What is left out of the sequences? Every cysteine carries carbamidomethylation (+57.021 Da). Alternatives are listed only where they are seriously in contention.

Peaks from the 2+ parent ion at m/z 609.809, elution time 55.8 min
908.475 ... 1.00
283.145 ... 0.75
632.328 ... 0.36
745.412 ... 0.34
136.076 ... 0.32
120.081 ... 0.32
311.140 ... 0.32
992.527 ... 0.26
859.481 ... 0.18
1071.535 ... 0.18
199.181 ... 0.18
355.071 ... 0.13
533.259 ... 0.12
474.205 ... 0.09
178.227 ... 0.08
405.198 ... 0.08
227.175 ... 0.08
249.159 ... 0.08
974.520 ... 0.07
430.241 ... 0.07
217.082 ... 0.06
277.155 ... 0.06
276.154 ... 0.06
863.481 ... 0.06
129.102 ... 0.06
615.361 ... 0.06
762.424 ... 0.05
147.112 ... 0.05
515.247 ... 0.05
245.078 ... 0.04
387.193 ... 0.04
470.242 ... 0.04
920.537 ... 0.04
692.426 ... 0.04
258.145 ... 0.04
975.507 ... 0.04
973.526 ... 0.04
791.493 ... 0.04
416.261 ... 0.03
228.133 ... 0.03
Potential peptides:
1. FYYIVQEEK - firm
Explained intensity: 73%; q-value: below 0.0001; Measured neutral mass: 1217.603 Da
Labelled peaks:
908.475 ... 1.00 (y7)
283.145 ... 0.75 (a2)
632.328 ... 0.36 (y5)
745.412 ... 0.34 (y6)
136.076 ... 0.32 (Y immonium)
120.081 ... 0.32 (F immonium)
311.140 ... 0.32 (b2)
992.527 ... 0.26 (?)
859.481 ... 0.18 (?)
1071.535 ... 0.18 (y8)
199.181 ... 0.18 (?)
355.071 ... 0.13 (?)
533.259 ... 0.12 (y4)
474.205 ... 0.09 (b3)
178.227 ... 0.08 (?)
405.198 ... 0.08 (y3)
227.175 ... 0.08 (?)
249.159 ... 0.08 (YI-CO internal)
974.520 ... 0.07 (?)
430.241 ... 0.07 (?)
217.082 ... 0.06 (?)
277.155 ... 0.06 (YI internal)
276.154 ... 0.06 (y2)
863.481 ... 0.06 (?)
129.102 ... 0.06 (y1-H2O)
615.361 ... 0.06 (?)
762.424 ... 0.05 (?)
147.112 ... 0.05 (y1)
515.247 ... 0.05 (y4-H2O)
245.078 ... 0.04 (?)
387.193 ... 0.04 (y3-H2O)
470.242 ... 0.04 (?)
920.537 ... 0.04 (?)
692.426 ... 0.04 (?)
258.145 ... 0.04 (y2-H2O)
975.507 ... 0.04 (?)
973.526 ... 0.04 (?)
791.493 ... 0.04 (?)
416.261 ... 0.03 (?)
228.133 ... 0.03 (?)

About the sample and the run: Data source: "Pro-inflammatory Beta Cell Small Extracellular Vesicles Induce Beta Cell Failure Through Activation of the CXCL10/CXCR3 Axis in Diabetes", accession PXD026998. Material from Mus musculus was analysed. Pelleted small EVs lysed in 2% SDS, BCA quantified, trypsin digested overnight; nanoLC-MS/MS on Orbitrap Fusion Lumos in data-dependent mode; MaxQuant/Andromeda search against mouse SwissProt, label-free with match between runs. Sample conditions: strain: MIN6; material: small extracellular vesicles from beta cells. Cleavage enzyme: trypsin. Mass spectrometer: Orbitrap Fusion Lumos. Fragmentation method: HCD.